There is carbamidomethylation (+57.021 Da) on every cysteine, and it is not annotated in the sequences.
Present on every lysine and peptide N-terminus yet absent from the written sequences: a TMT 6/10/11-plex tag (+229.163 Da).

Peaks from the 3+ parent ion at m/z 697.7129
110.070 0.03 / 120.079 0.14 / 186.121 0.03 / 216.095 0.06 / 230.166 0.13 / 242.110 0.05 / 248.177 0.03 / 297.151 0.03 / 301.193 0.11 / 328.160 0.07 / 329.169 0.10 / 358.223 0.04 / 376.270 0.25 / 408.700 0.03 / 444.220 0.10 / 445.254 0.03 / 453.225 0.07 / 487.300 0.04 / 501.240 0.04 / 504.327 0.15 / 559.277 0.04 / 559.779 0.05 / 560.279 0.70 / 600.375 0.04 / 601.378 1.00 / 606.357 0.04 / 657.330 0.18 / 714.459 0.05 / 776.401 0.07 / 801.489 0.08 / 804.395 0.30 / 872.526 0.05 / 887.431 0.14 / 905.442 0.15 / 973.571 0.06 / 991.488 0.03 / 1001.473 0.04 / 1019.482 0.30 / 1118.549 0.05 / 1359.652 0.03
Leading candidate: QSDPFTNVTASLPQK
Conf.: 99%
Formula: C87[13C]8H153N21[15N]2O29; Calculated mass: 2090.1414 Da; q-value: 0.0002; Protein: Rab11 family-interacting protein 2 (Rab11fip2, G3XA57); Residues: 300-314; Protein's organism: Mus musculus; Order taken from the database: none
Peaks accounted for:
110.070 0.03 "?" / 120.079 0.14 "immonium F" / 186.121 0.03 "?" / 216.095 0.06 "int(TN)" / 230.166 0.13 "whole tag" / 242.110 0.05 "?" / 248.177 0.03 "?" / 297.151 0.03 "?" / 301.193 0.11 "y3++" / 328.160 0.07 "?" / 329.169 0.10 "?" / 358.223 0.04 "b1+" / 376.270 0.25 "y1+" / 408.700 0.03 "?" / 444.220 0.10 "?" / 445.254 0.03 "b2+" / 453.225 0.07 "?" / 487.300 0.04 "y2-NH3+" / 501.240 0.04 "?" / 504.327 0.15 "y2+" / 559.277 0.04 "int(PFTNV)" / 559.779 0.05 "?" / 560.279 0.70 "b3+" / 600.375 0.04 "?" / 601.378 1.00 "y3+" / 606.357 0.04 "?" / 657.330 0.18 "b4+" / 714.459 0.05 "y4+" / 776.401 0.07 "a5+" / 801.489 0.08 "y5+" / 804.395 0.30 "b5+" / 872.526 0.05 "y6+" / 887.431 0.14 "b6-H2O+" / 905.442 0.15 "b6+" / 973.571 0.06 "y7+" / 991.488 0.03 "a7+" / 1001.473 0.04 "b7-H2O+" / 1019.482 0.30 "b7+" / 1118.549 0.05 "b8+" / 1359.652 0.03 "b11-H2O+"

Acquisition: The sample comes from Mus musculus. The sample: run type: fraction series; material: striatum; mixed conditions: vehicle + L-dopa and sitagliptin + L-dopa; fraction: fraction 07. The digest was prepared with trypsin. Mass spectrometer Orbitrap Exploris 240, fragmentation HCD.